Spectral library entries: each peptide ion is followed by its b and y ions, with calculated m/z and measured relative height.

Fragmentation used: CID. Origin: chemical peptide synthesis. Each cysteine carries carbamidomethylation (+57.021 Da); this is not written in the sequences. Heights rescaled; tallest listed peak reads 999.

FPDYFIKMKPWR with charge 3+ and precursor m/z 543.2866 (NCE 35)
175.1190 ... 18 <y1>
181.1028 ... 2 <y2²⁺>
229.6292 ... 10 <y3²⁺>
245.1284 ... 57 <b2>
293.6766 ... 3 <y4²⁺>
359.1969 ... 41 <y5²⁺>
360.1554 ... 42 <b3>
361.1983 ... 14 <y2>
423.2444 ... 46 <y6²⁺>
456.2367 ... 17 <b7²⁺>
458.2510 ... 177 <y3>
521.7570 ... 54 <b8²⁺>
523.2188 ... 40 <b4>
553.3206 ... 61 <y8²⁺>
585.8044 ... 124 <b9²⁺>
586.3460 ... 124 <y4>
634.3308 ... 8 <b10²⁺>
634.8522 ... 214 <y9²⁺>
670.2871 ... 13 <b5>
692.3657 ... 809 <y10²⁺>
717.3865 ... 51 <y5>
727.3705 ... 10 <b11²⁺>
740.8921 ... 999 <y11²⁺>
783.3712 ... 25 <b6>
845.4814 ... 20 <y6>
911.4662 ... 20 <b7>
958.5655 ... 8 <y7>
1042.5066 ... 8 <b8>
1170.6016 ... 1 <b9>
1268.6973 ... 1 <y9>

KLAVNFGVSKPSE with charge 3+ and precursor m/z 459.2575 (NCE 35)
148.0604 ... 21 <y1>
157.1153 ... 11 <b3²⁺>
206.6496 ... 1 <b4²⁺>
235.0925 ... 9 <y2>
242.1863 ... 4 <b2>
263.6710 ... 8 <b5²⁺>
274.1397 ... 70 <y5²⁺>
313.2234 ... 12 <b3>
323.6740 ... 180 <y6²⁺>
332.1452 ... 95 <y3>
337.2052 ... 93 <b6²⁺>
352.1847 ... 117 <y7²⁺>
365.7159 ... 406 <b7²⁺>
412.2918 ... 71 <b4>
415.2502 ... 522 <b8²⁺>
425.7189 ... 105 <y8²⁺>
458.7662 ... 1 <b9²⁺>
482.7404 ... 16 <y9²⁺>
522.8137 ... 62 <b10²⁺>
526.3348 ... 155 <b5>
532.2745 ... 32 <y10²⁺>
547.2722 ... 999 <y5>
567.7931 ... 5 <y11²⁺>
571.3400 ... 12 <b11²⁺>
614.8561 ... 112 <b12²⁺>
624.3351 ... 19 <y12²⁺>
646.3406 ... 238 <y6>
673.4032 ... 110 <b6>
703.3621 ... 138 <y7>
730.4246 ... 299 <b7>
829.4930 ... 55 <b8>
850.4305 ... 4 <y8>
916.5251 ... 7 <b9>
964.4734 ... 1 <y9>
1044.6200 ... 1 <b10>

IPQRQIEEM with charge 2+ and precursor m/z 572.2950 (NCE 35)
211.1441 ... 28 <b2>
248.1555 ... 14 <b4²⁺>
279.1009 ... 129 <y2>
312.1848 ... 35 <b5²⁺>
339.2027 ... 40 <b3>
403.1973 ... 16 <y6²⁺>
408.1435 ... 66 <y3>
433.2481 ... 143 <b7²⁺>
467.2266 ... 74 <y7²⁺>
495.3038 ... 105 <b4>
497.7694 ... 539 <b8²⁺>
515.7529 ... 999 <y8²⁺>
521.2276 ... 72 <y4>
623.3624 ... 81 <b5>
649.2861 ... 23 <y5>
736.4464 ... 201 <b6>
805.3873 ... 77 <y6>
865.4890 ... 380 <b7>
933.4459 ... 84 <y7>
994.5316 ... 99 <b8>
1030.4987 ... 61 <y8>

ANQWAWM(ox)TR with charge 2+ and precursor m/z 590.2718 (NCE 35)
175.1190 ... 107 <y1>
186.0873 ... 73 <b2>
276.1666 ... 190 <y2>
305.1443 ... 28 <y4²⁺>
314.1459 ... 259 <b3>
423.2020 ... 481 <y3>
497.7318 ... 675 <y7²⁺>
500.2252 ... 448 <b4>
571.2623 ... 513 <b5>
609.2814 ... 955 <y4>
680.3185 ... 999 <y5>
757.3416 ... 219 <b6>
866.3978 ... 862 <y6>
904.3770 ... 186 <b7>
994.4564 ... 115 <y7>
1005.4247 ... 145 <b8>
1108.4993 ... 30 <y8>

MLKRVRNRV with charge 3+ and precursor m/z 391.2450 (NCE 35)
245.1318 ... 144 <b2>
272.6693 ... 125 <y4²⁺>
274.1874 ... 864 <y2>
322.2036 ... 804 <y5²⁺>
449.7738 ... 358 <b7²⁺>
464.3016 ... 611 <y7²⁺>
520.8436 ... 999 <y8²⁺>
527.8243 ... 416 <b8²⁺>
529.3279 ... 429 <b4>
628.3963 ... 104 <b5>

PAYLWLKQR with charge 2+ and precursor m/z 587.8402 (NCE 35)
169.0972 ... 51 <b2>
175.1190 ... 44 <y1>
303.1775 ... 193 <y2>
332.1605 ... 477 <b3>
365.7216 ... 44 <y5²⁺>
422.2636 ... 36 <y6²⁺>
431.2725 ... 332 <y3>
445.2445 ... 192 <b4>
503.7953 ... 665 <y7²⁺>
539.3138 ... 266 <y8²⁺>
544.3566 ... 597 <y4>
631.3239 ... 185 <b5>
730.4359 ... 999 <y5>
744.4079 ... 187 <b6>
843.5200 ... 425 <y6>
872.5029 ... 65 <b7>
1000.5615 ... 62 <b8>
1006.5833 ... 282 <y7>
1077.6204 ... 56 <y8>

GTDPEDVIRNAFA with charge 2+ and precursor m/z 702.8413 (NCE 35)
237.1234 ... 54 <y2>
274.1034 ... 4 <b3>
308.1605 ... 4 <y3>
346.1979 ... 1 <y6²⁺>
371.1561 ... 5 <b4>
422.2034 ... 13 <y4>
453.2456 ... 4 <y8²⁺>
492.2433 ... 10 <b9²⁺>
500.1987 ... 33 <b5>
566.2933 ... 222 <y10²⁺>
578.3045 ... 149 <y5>
584.7833 ... 214 <b11²⁺>
615.2256 ... 59 <b6>
623.8068 ... 60 <y11²⁺>
658.3175 ... 999 <b12²⁺>
674.3306 ... 43 <y12²⁺>
691.3886 ... 78 <y6>
714.2941 ... 46 <b7>
790.4570 ... 44 <y7>
827.3781 ... 122 <b8>
905.4839 ... 35 <y8>
983.4792 ... 56 <b9>
1034.5265 ... 5 <y9>
1097.5222 ... 20 <b10>
1131.5793 ... 32 <y10>
1168.5593 ... 189 <b11>
1246.6062 ... 7 <y11>
1315.6277 ... 1 <b12>

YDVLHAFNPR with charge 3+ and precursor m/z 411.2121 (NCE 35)
175.1190 ... 3 <y1>
193.6110 ... 1 <y3²⁺>
267.1452 ... 1 <y4²⁺>
272.1717 ... 24 <y2>
279.0975 ... 152 <b2>
302.6637 ... 12 <y5²⁺>
314.6581 ... 55 <b5²⁺>
350.1767 ... 41 <b6²⁺>
371.1932 ... 170 <y6²⁺>
378.1660 ... 18 <b3>
386.2146 ... 34 <y3>
423.7109 ... 4 <b7²⁺>
427.7352 ... 127 <y7²⁺>
477.2694 ... 999 <y8²⁺>
480.7323 ... 4 <b8²⁺>
491.2500 ... 4 <b4>
529.2587 ... 1 <b9²⁺>
533.2831 ... 46 <y4>
534.7829 ... 956 <y9²⁺>
604.3202 ... 78 <y5>
628.3090 ... 11 <b5>
699.3461 ... 3 <b6>
741.3791 ... 13 <y6>
846.4145 ... 1 <b7>
854.4631 ... 1 <y7>
960.4574 ... 1 <b8>

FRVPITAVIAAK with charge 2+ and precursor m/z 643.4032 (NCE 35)
218.1499 ... 172 <y2>
289.1870 ... 290 <y3>
304.1768 ... 567 <b2>
337.2158 ... 12 <y7²⁺>
393.2371 ... 387 <b7²⁺>
402.2711 ... 218 <y4>
403.2452 ... 185 <b3>
442.2842 ... 36 <y9²⁺>
442.7713 ... 910 <b8²⁺>
499.3133 ... 623 <b9²⁺>
500.2980 ... 25 <b4>
501.3395 ... 193 <y5>
534.8318 ... 324 <b10²⁺>
569.8690 ... 58 <y11²⁺>
570.3504 ... 128 <b11²⁺>
572.3766 ... 103 <y6>
613.3820 ... 347 <b5>
673.4243 ... 75 <y7>
714.4297 ... 81 <b6>
785.4669 ... 403 <b7>
786.5084 ... 152 <y8>
883.5612 ... 325 <y9>
884.5353 ... 999 <b8>
982.6295 ... 242 <y10>
997.6193 ... 564 <b9>
1068.6564 ... 602 <b10>
1138.7307 ... 34 <y11>
1139.6935 ... 730 <b11>

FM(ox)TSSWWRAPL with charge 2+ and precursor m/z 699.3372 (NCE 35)
229.1547 ... 443 <y2>
295.1111 ... 233 <b2>
300.1918 ... 209 <y3>
396.1588 ... 97 <b3>
456.2929 ... 573 <y4>
458.2454 ... 17 <y7²⁺>
483.1908 ... 16 <b4>
549.7449 ... 74 <b8²⁺>
552.2853 ... 104 <y9²⁺>
570.2228 ... 65 <b5>
585.2635 ... 97 <b9²⁺>
625.8030 ... 110 <y10²⁺>
633.7899 ... 282 <b10²⁺>
642.3722 ... 608 <y5>
756.3021 ... 107 <b6>
828.4515 ... 245 <y6>
915.4835 ... 176 <y7>
942.3815 ... 56 <b7>
1002.5156 ... 162 <y8>
1098.4825 ... 289 <b8>
1103.5632 ... 398 <y9>
1169.5197 ... 999 <b9>

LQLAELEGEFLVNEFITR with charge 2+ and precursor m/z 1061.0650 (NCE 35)
355.2340 ... 28 <b3>
389.2507 ... 124 <y3>
426.2711 ... 30 <b4>
536.3191 ... 268 <y4>
555.3137 ... 71 <b5>
634.3377 ... 71 <y10²⁺>
665.3617 ... 146 <y5>
668.3978 ... 174 <b6>
727.3698 ... 68 <y12²⁺>
779.4046 ... 999 <y6>
797.4404 ... 254 <b7>
848.4330 ... 70 <y14²⁺>
854.4618 ... 153 <b8>
878.4730 ... 511 <y7>
883.9516 ... 58 <y15²⁺>
940.4937 ... 164 <y16²⁺>
983.5044 ... 252 <b9>
991.5571 ... 460 <y8>
1004.5229 ... 343 <y17²⁺>
1130.5729 ... 321 <b10>
1138.6255 ... 480 <y9>
1243.6569 ... 295 <b11>
1267.6681 ... 119 <y10>
1324.6896 ... 564 <y11>
1342.7253 ... 350 <b12>
1453.7322 ... 273 <y12>
1456.7682 ... 60 <b13>
1566.8163 ... 165 <y13>
1585.8108 ... 173 <b14>
1695.8589 ... 93 <y14>
1732.8793 ... 86 <b15>
1766.8960 ... 35 <y15>
1845.9633 ... 153 <b16>
1879.9800 ... 158 <y16>
1947.0110 ... 61 <b17>

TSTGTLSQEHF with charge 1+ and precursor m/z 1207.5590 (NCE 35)
432.1878 ... 23 <y3>
560.2463 ... 30 <y4>
561.2878 ... 22 <b6>
647.2784 ... 310 <y5>
648.3199 ... 15 <b7>
760.3624 ... 117 <y6>
776.3785 ... 24 <b8>
861.4101 ... 91 <y7>
905.4211 ... 138 <b9>
918.4316 ... 214 <y8>
1019.4792 ... 296 <y9>
1042.4800 ... 999 <b10>
1106.5112 ... 67 <y10>